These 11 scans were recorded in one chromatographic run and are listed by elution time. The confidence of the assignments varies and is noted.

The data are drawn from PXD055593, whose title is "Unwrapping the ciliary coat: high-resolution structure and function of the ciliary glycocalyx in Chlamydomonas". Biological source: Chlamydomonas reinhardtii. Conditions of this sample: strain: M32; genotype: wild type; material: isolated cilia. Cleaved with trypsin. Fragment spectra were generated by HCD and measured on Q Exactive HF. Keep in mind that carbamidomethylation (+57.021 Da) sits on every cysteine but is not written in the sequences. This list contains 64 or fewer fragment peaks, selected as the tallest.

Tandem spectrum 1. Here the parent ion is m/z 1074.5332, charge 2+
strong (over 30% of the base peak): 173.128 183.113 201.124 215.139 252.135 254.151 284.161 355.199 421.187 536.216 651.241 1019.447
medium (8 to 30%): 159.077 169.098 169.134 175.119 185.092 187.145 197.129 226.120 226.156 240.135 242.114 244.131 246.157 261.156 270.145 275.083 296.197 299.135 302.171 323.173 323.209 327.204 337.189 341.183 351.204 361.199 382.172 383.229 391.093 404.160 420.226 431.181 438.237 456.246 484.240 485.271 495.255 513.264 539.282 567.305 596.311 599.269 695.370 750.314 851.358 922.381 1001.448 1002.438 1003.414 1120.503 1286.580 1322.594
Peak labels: y2 +NK at 261.156 | y3 +C at 421.187 | y4 +D at 536.216 | y5 +D at 651.241 | y6 +V at 750.314 | y7 +T at 851.358 | y9 +PA at 1019.447 | y10 +T at 1120.503 | y12 +TT at 1322.594 | b2 +VT at 201.124 | y2-NH3 at 244.131 | y3-NH3 at 404.160 | b2-H2O at 183.113 | b3-H2O at 296.197 | b4-H2O at 383.229 | b8-H2O at 695.370 | a2 at 173.128 | int SA at 159.077 | int PA at 169.098 | int TL-CO at 187.145 | int TL-H2O at 197.129 | int TL at 215.139 | int SAT(-18.01) at 242.114 | int TPA-H2O at 252.135 | int TPA at 270.145 | int CN at 275.083 | int TLS-H2O at 284.161 | int SAT(-18.01)G at 299.135 | int TLS at 302.171 | int LSAT(-18.01) at 355.199 | int DDC at 391.093 | int TVDD at 431.181 | int PATVD at 484.240 | int PATVDD at 599.269
Peptide candidates: {"VTLSAT(-18.01)GTITTTPATVDDCNK": 0.30, "VTLS(-18.01)ATGTITTTPATVDDCNK": 0.25, "VTLSATGT(-18.01)ITTTPATVDDCNK": 0.25}
The fragments leave the site open.
Neutral mass: 2147.052 Da

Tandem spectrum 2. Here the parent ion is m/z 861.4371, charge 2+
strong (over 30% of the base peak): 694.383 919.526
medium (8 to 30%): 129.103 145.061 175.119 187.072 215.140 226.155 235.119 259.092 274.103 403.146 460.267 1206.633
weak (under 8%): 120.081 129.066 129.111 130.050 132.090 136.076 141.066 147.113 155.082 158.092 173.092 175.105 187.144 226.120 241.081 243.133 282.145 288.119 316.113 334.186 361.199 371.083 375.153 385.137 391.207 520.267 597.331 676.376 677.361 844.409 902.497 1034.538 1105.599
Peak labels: y1 +R at 175.119 | y2 +W at 361.199 | y3 +V at 460.267 | y4 +H at 597.331 | y5 +P at 694.383 | y7 +PK at 919.526 | y9 +AD at 1105.599 | y10 +T at 1206.633 | b2 +SG at 145.061 | b3 +E at 274.103 | b4 +E at 403.146 | y1-NH3 at 158.092 | y7-NH3 at 902.497 | b4-H2O at 385.137 | a4 at 375.153 | int TA-H2O at 155.082 | int TA at 173.092 | int GE at 187.072 | int IT-CO at 187.144 | int IT at 215.140 | int PK at 226.155 | int PH at 235.119 | int EE-H2O at 241.081 | int EI at 243.133 | int EE at 259.092 | int TAD at 288.119 | int GEE at 316.113 | int PHV at 334.186 | int PHVW at 520.267
Peptide candidates: {"SGEEITADPKPHVWR": 0.99}
Error: +3.7 ppm; Share of listed intensity explained: 82%; Bonds covered: 11 of 14; Species: Chlamydomonas reinhardtii; Neutral mass: 1720.860 Da; Order taken from the database: S1-G2, A7-D8, P9-K10

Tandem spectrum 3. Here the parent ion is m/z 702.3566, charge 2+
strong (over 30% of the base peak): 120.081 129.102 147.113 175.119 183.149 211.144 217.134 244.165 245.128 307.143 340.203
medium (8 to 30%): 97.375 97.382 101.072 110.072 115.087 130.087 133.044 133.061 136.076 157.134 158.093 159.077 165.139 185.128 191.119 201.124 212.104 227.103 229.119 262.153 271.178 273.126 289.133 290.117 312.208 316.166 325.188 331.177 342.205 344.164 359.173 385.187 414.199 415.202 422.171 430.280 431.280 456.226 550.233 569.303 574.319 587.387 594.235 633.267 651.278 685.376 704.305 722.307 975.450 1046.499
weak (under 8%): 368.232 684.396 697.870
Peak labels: y1 +K at 147.113 | y2 +C at 307.143 | y3 +D at 422.171 | y5 +GA at 550.233 | y6 +T at 651.278 | y7 +A at 722.307 | y10 +S(-18.01)AL at 975.450 | y11 +A at 1046.499 | b2 +LP at 211.144 | b6 at 569.303 | y1-H2O at 129.102 | y1-NH3 at 130.087 | y2-H2O at 289.133 | y2-NH3 at 290.117 | y6-H2O at 633.267 | y7-H2O at 704.305 | b3-H2O at 340.203 | a2 at 183.149 | int AS(-18.01)A at 212.104 | int PFA at 316.166 | int AS(-18.01)AL at 325.188 | int FAS(-18.01)A at 359.173 | int PFAS(-18.01) at 385.187 | int PFAS(-18.01)A at 456.226 | imm. F at 120.081 | imm. C(cam) at 133.044
Peptide candidates: {"LPFAS(-18.01)ALATGADCK": 0.85}
Error: +5.1 ppm; Share of listed intensity explained: 52%; Bonds covered: 10 of 13; Neutral mass: 1402.699 Da; Order taken from the database: L1-P2, S5-A6, G10-A11

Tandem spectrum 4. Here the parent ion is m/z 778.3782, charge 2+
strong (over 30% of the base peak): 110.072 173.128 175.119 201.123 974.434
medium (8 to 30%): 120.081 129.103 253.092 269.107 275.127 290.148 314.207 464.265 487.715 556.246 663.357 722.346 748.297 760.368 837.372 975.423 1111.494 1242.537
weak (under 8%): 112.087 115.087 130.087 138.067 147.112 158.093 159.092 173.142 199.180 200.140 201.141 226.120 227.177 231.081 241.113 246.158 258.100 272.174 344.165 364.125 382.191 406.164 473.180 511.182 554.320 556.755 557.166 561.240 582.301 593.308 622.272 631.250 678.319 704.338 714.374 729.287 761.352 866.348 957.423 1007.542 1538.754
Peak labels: y1 +R at 175.119 | y2 +A at 246.158 | y4 +FA at 464.265 | y5 +E at 593.308 | y6 +E at 722.346 | y7 +D at 837.372 | y8 +H at 974.434 | y8^2+ at 487.715 | y9 +H at 1111.494 | y9^2+ at 556.246 | y10 +M at 1242.537 | y11^2+ +L at 678.319 | b2 +SI at 201.123 | b3 +L at 314.207 | b5 +MH at 582.301 | y1-NH3 at 158.093 | y6-H2O at 704.338 | y8-NH3 at 957.423 | a2 at 173.128 | int IL-CO at 199.180 | int IL at 227.177 | int MH-CO at 241.113 | int HD at 253.092 | int MH at 269.107 | int HH at 275.127 | int FAA at 290.148 | int LMH at 382.191 | int MHH at 406.164 | int HDEE at 511.182 | imm. H at 110.072 | imm. R-NH3 at 112.087 | imm. F at 120.081
Peptide candidates: {"SILMHHDEEFAAR": 0.99}
Error: +10.9 ppm; Share of listed intensity explained: 77%; Bonds covered: 10 of 12; Species: Chlamydomonas reinhardtii; Neutral mass: 1554.742 Da; Order taken from the database: S1-I2, F10-A11

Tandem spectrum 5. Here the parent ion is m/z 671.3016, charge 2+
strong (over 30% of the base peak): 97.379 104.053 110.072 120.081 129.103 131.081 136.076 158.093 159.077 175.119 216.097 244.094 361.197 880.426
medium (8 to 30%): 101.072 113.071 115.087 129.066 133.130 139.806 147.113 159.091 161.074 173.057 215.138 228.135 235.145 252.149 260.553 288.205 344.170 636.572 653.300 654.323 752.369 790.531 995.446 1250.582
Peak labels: y1 +R at 175.119 | y2 +W at 361.197 | y4 +YE at 653.300 | y5 +V at 752.369 | y7 +GA at 880.426 | y8 +D at 995.446 | b2 +SA at 159.077 | b3 +G at 216.097 | y1-NH3 at 158.093 | y2-NH3 at 344.170 | a2 at 131.081 | int AG-CO at 101.072 | int AG at 129.066 | int DG at 173.057 | int GAV at 228.135 | int DGA at 244.094 | imm. M at 104.053 | imm. Y at 136.076 | imm. W at 159.091
Peptide candidates: {"SAGMDGAVYEWR": 0.99}
Error: +5.0 ppm; Share of listed intensity explained: 65%; Bonds covered: 8 of 11; Species: Chlamydomonas reinhardtii; Neutral mass: 1340.589 Da; Order taken from the database: S1-A2, G6-A7, Y9-E10

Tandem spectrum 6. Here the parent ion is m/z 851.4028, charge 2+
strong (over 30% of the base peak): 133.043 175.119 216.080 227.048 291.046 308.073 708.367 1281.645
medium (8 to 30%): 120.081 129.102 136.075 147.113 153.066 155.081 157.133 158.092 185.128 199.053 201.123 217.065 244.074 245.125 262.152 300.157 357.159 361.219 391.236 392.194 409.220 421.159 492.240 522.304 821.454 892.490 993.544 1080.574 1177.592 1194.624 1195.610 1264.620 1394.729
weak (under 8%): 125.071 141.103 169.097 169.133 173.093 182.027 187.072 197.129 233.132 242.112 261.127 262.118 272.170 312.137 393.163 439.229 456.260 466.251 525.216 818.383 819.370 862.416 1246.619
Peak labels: y1 +R at 175.119 | y2 +S at 262.152 | y3 +F at 409.220 | y4 +I at 522.304 | y6 +GE at 708.367 | y7 +I at 821.454 | y8 +A at 892.490 | y9 +T at 993.544 | y10 +S at 1080.574 | y11 +N at 1194.624 | y12 +S at 1281.645 | y13 +I at 1394.729 | b2 +CM(+15.99) at 308.073 | b3 +I at 421.159 | y1-NH3 at 158.092 | y2-NH3 at 245.125 | y3-NH3 at 392.194 | y11-NH3 at 1177.592 | y12-NH3 at 1264.620 | b2-CH4SO at 244.074 | b3-CH4SO at 357.159 | a1 at 133.043 | a3 at 393.163 | int TA-H2O at 155.081 | int AI-CO at 157.133 | int TA at 173.093 | int AI at 185.128 | int GE at 187.072 | int IS at 201.123 | int M(+15.99)I-CO at 233.132 | int M(+15.99)I at 261.127 | int IGE at 300.157 | imm. F at 120.081
Peptide candidates: {"CM(+15.99)ISNSTAIGEIFSR": 0.99}
Error: +2.9 ppm; Share of listed intensity explained: 60%; Bonds covered: 12 of 14; Neutral mass: 1700.791 Da; Order taken from the database: C1-M2, G10-E11

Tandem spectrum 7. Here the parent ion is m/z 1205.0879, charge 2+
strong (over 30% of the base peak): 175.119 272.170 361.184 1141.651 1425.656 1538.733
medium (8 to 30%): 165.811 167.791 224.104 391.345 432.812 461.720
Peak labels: y1 +R at 175.119 | y3 +GE at 361.184 | y13 at 1425.656 | y14 +L at 1538.733
Peptide candidates: {"QQSSGPSVVLGVTCLAFSNDGER via the M+1 peak": 0.60}
Neutral mass: 2408.161 Da (M+1 peak)

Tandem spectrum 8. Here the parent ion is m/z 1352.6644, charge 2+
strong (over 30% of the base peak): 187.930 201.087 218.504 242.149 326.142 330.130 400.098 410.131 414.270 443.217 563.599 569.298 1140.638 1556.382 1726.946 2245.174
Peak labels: y5 at 569.298 | b2 +AE at 201.087 | b3 +E at 330.130 | b4 +I at 443.217
Peptide candidates: {"AEEILASTPDAFMLQQFQNPNNPK via the M+1 peak": 0.50, "AEEILASTPDAFMLQQFQN(+0.98)PNNPK": 0.05}
Either deamidation, or the instrument picked a heavier isotope.
Neutral mass: 2703.314 Da (M+1 peak)

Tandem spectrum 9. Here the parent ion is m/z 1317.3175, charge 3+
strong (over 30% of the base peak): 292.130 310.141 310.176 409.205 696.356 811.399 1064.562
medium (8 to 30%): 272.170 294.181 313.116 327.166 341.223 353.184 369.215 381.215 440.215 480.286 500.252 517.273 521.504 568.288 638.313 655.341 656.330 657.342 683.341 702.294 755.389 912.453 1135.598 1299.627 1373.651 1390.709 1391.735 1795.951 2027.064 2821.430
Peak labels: y2 +YK at 310.176 | y4 +AV at 480.286 | y6 +TD at 696.356 | y10 at 1064.562 | y11 +A at 1135.598 | y14 +PAS at 1390.709 | b3 +DPP at 310.141 | b4 +V at 409.205 | b3-H2O at 292.130 | a4 at 381.215 | int PPV at 294.181 | int PASA at 327.166 | int PPSA at 353.184 | int PSAI at 369.215 | int PPSAS at 440.215
Peptide candidates: {"DPPVPPSASSGVQFACALYTGQNVNPASAPSAITDAVYK via the M+2 peak": 0.45, "DPPVPPSASSGVQFACALYTGQN(+0.98)VNPASAPSAITDAVYK via the M+1 peak": 0.05}
Either deamidation, or the instrument picked a heavier isotope.
Neutral mass: 3948.931 Da (M+2 peak)

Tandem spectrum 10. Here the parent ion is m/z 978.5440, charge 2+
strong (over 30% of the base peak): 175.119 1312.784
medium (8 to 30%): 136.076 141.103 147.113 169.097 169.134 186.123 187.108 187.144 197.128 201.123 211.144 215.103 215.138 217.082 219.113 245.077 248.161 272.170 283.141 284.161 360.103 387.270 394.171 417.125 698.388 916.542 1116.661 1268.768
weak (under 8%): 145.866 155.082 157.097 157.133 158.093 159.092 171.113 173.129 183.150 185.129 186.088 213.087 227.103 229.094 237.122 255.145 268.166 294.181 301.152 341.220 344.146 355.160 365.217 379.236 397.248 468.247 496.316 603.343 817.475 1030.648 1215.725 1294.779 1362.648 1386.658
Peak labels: y1 +R at 175.119 | y3 +VL at 387.270 | y5 +TD at 603.343 | y7 +TL at 817.475 | y8 +V at 916.542 | y10 +SI at 1116.661 | y11 +V at 1215.725 | y12 +P at 1312.784 | b2 +VD at 215.103 | b3 +E at 344.146 | y1-NH3 at 158.093 | y12-H2O at 1294.779 | a2 at 187.108 | int PVS at 284.161 | int DGK at 301.152 | int DED at 360.103 | int DEDG at 417.125
Peptide candidates: {"VDEDGKPVSIVTLTDVLR": 0.99}
Error: +8.1 ppm; Share of listed intensity explained: 41%; Bonds covered: 10 of 17; Species: Chlamydomonas reinhardtii; Neutral mass: 1955.073 Da; Order taken from the database: V1-D2, D4-K6, S9-I10, T12-L13, T14-D15, V16-L17

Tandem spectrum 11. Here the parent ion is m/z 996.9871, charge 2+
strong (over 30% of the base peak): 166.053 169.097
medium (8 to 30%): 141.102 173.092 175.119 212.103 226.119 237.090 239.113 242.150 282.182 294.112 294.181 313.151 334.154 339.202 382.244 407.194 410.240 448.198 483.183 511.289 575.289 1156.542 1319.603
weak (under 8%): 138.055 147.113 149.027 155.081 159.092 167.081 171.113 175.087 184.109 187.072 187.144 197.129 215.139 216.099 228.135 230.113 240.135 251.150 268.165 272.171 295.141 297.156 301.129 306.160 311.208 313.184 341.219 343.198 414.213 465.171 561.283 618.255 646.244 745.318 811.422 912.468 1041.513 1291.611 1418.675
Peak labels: y1 +M(+15.99) at 166.053 | y2 +A at 237.090 | y3 +G at 294.112 | y4 +L at 407.194 | y6 +PA at 575.289 | b2 +FW at 334.154 | b3 +N at 448.198 | b4 +L at 561.283 | b6 +LH at 811.422 | b7 +T at 912.468 | b8 +E at 1041.513 | b9 +D at 1156.542 | b10 +Y at 1319.603 | b11 +V at 1418.675 | y2-CH4SO at 173.092 | y3-CH4SO at 230.113 | y4-CH4SO at 343.198 | y6-CH4SO at 511.289 | a2 at 306.160 | a10 at 1291.611 | int PA-CO at 141.102 | int PA at 169.097 | int LG at 171.113 | int VP at 197.129 | int NL at 228.135 | int HT at 239.113 | int ALG at 242.150 | int LH at 251.150 | int VPA at 268.165 | int PAL at 282.182 | int WN at 301.129 | int ALGA at 313.184 | int PALG at 339.202 | int NLL at 341.219 | int PALGA at 410.240 | int WNL at 414.213 | int HTED at 483.183 | imm. W at 159.092
Peptide candidates: {"FWNLLHTEDYVPALGAM(+15.99)": 0.99}
Error: +7.3 ppm; Share of listed intensity explained: 73%; Bonds covered: 13 of 16; Neutral mass: 1991.960 Da; Order taken from the database: F1-W2, L5-H6, P12-A13